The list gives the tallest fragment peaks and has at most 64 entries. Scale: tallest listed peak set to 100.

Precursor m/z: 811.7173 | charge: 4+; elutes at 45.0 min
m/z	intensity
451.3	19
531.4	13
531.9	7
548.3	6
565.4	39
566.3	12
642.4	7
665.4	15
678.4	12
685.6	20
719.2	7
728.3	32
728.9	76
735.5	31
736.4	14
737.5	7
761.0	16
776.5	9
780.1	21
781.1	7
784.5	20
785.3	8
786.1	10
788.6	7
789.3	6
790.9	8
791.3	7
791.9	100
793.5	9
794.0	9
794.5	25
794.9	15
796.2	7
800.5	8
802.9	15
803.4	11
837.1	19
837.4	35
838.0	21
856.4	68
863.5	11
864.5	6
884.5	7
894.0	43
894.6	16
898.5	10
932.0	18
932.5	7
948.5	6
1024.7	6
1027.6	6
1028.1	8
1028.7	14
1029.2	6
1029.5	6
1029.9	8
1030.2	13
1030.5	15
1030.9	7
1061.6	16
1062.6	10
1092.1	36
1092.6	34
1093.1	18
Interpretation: (tmtpro)-K(tmtpro)AESK(tmtpro)EPIEEEPTGAGLNK(tmtpro)
Estimated confidence: 99%
PTMs: a TMTpro tag on the N-terminus, a TMTpro tag on K1, a TMTpro tag on K5 and a TMTpro tag on K19
Monoisotopic mass: 3242.8504 Da
Intensity explained: 50%
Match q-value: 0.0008
What each peak is:
451.3 → y1
531.4 → y8²⁺
548.3 → y2-NH3
565.4 → y2
566.3 → y2 isotope
678.4 → y3
685.6 → b10³⁺
728.9 → b5²⁺ or b11³⁺
735.5 → y4
736.4 → y4 isotope
761.0 → b12³⁺
793.5 → b6²⁺
837.4 → b15³⁺
856.4 → b16³⁺
863.5 → y6
864.5 → y6 isotope
894.0 → b17³⁺
894.6 → y14²⁺
898.5 → b8²⁺
932.0 → b18³⁺
1024.7 → b4
1027.6 → b10²⁺
1061.6 → y8
1062.6 → y8 isotope
1092.1 → b11²⁺

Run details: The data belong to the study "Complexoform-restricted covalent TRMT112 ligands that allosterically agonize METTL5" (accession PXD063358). Organism: Homo sapiens. The sample: strain: Ramos; material: cells; extract: streptavidin enrichment of probe-labelled proteins (protein-directed ABPP); method: TMT multiplex, MS3, Orbitrap; multiplexed conditions: DMSO or competitors FWG-1A, FWG-1B, FWG-2A, FWG-2B (50 µM, 3 h) followed by alkyne probes FWG-3A, FWG-3B, FWG-4A, FWG-4B (10 µM, 1 h); fraction: 07. The proteins had been digested by trypsin. Precursors were fragmented using CID. MS2 resolution: low (0.5 m/z tolerance).